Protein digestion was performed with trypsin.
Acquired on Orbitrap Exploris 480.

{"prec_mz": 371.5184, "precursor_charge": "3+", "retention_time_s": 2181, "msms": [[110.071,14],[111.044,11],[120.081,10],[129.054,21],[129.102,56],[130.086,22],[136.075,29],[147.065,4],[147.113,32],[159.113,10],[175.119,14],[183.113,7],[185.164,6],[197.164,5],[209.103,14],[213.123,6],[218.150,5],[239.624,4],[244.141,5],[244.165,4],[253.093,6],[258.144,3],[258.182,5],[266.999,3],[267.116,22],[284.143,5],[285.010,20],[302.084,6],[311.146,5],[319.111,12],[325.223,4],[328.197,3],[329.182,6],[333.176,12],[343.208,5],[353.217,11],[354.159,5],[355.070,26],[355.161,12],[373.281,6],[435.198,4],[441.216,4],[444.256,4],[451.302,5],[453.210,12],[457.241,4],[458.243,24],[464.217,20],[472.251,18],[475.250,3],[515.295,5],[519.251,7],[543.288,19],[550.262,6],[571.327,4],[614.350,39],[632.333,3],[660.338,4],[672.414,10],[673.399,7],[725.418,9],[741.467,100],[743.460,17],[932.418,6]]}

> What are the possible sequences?
VDHTPVMGEK, 0.99

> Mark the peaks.
y(1) +K (147.11), y(3) +GE (333.18), y(4) +M (464.22), y(6) +PV (660.34), b(4) (453.21), b(5) +P (550.26), y(1)-H2O (129.10), y(1)-NH3 (130.09), y(2)-H2O (258.14), y(8)-NH3²⁺ (441.22), b(4)-H2O (435.20), immonium H (110.07)